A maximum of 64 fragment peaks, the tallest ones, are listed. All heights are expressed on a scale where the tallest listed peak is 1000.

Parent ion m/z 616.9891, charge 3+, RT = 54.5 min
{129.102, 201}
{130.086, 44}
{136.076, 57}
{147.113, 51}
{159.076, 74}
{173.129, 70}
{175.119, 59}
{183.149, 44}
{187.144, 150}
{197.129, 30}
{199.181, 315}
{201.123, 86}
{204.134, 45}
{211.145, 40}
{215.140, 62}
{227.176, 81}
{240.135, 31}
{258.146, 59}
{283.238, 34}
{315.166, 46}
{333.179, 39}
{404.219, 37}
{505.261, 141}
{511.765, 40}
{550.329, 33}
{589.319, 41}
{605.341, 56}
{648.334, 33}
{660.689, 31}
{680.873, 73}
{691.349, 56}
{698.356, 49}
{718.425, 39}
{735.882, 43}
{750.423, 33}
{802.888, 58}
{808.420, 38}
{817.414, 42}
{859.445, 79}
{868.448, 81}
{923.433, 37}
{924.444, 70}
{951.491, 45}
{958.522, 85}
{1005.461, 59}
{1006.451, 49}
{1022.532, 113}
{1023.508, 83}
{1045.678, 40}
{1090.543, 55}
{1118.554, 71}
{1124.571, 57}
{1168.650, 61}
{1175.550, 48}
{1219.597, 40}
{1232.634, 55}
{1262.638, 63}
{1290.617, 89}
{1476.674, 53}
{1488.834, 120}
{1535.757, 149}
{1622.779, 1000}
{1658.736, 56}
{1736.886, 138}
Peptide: LLSIERPDC[Carbamidomethyl]FITAE[Carbamidomethyl]K (0.75) / something else (0.25)
Neutral mass: 1847.945 Da
Peak labels: y1-H2O = 129.10, y1-NH3 = 130.09, y1 = 147.11, int. LS-CO = 173.13, int. IT-CO = 187.14, int. IT-H2O = 197.13, a2 = 199.18, int. LS = 201.12, int. IT = 215.14, b2 = 227.18, y2-H2O = 315.17, y2 = 333.18, y3 = 404.22, y4 = 505.26, y13-H2O++ = 802.89, y14-H2O++ = 859.45, y14++ = 868.45, y12 = 1535.76, y13 = 1622.78

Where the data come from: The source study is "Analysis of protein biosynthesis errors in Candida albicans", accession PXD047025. The analysed material came from Candida albicans. Recorded for this sample: strain: T0; genotype: wild type; material: cells; medium: YPD; time: exponential phase (OD 1.0-1.5). Digestion protease: trypsin. Instrument | Q Exactive.